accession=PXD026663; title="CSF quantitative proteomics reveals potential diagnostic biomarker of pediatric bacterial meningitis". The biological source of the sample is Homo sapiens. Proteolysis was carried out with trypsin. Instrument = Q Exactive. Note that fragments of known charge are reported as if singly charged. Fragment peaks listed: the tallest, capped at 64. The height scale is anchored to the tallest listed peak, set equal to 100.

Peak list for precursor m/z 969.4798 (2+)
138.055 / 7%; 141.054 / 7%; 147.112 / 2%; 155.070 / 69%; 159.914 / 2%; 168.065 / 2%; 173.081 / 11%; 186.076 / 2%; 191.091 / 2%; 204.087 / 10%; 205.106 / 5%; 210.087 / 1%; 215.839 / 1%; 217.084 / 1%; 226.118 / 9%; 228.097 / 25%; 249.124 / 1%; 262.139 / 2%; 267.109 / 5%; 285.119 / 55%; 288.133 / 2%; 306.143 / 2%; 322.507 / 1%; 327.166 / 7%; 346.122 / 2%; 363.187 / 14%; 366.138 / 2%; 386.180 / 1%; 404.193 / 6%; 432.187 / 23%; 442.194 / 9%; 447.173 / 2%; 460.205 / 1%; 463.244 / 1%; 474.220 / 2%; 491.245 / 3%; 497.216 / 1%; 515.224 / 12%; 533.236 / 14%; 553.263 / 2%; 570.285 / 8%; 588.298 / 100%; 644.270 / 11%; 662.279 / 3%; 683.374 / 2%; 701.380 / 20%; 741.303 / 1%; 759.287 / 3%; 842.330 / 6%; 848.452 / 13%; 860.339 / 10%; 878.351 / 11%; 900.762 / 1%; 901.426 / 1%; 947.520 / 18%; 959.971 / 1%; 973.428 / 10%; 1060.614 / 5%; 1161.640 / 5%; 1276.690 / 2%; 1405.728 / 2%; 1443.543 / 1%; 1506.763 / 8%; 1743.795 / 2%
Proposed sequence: (fo)-AQGFTEDTIVFLPQTDK
Match probability: 0.90
Mods: formylation on the N-terminus; Theoretical neutral mass: 1936.9418 Da; Precursor mass error: +1.7 ppm; Protein match: Prostaglandin-H2 D-isomerase (PTGDS, P41222); Location: 169-185; Measured neutral mass: 1936.945 Da; Order taken from the database: A1-Q2
Identified fragments: y1 at 147.11, b2-H2O at 210.09, internal PQ at 226.12, b2 at 228.10, internal FT at 249.12, y2 at 262.14, b3-H2O at 267.11, b3 at 285.12, internal GFT-H2O at 288.13, internal GFT at 306.14, internal PQT at 327.17, internal TED at 346.12, y3 at 363.19, a4 at 404.19, b4 at 432.19, internal PQTD at 442.19, internal TEDT at 447.17, y4-NH3 at 474.22, y4 at 491.25, b5-H2O at 515.22, b5 at 533.24, y5-H2O at 570.29, y5 at 588.30, b6-H2O at 644.27, b6 at 662.28, y6-H2O at 683.37, y6 at 701.38, b7-H2O at 759.29, y7 at 848.45, b8-H2O at 860.34, b8 at 878.35, y8 at 947.52, b9-H2O at 973.43, y10 at 1161.64, y12 at 1405.73, y13 at 1506.76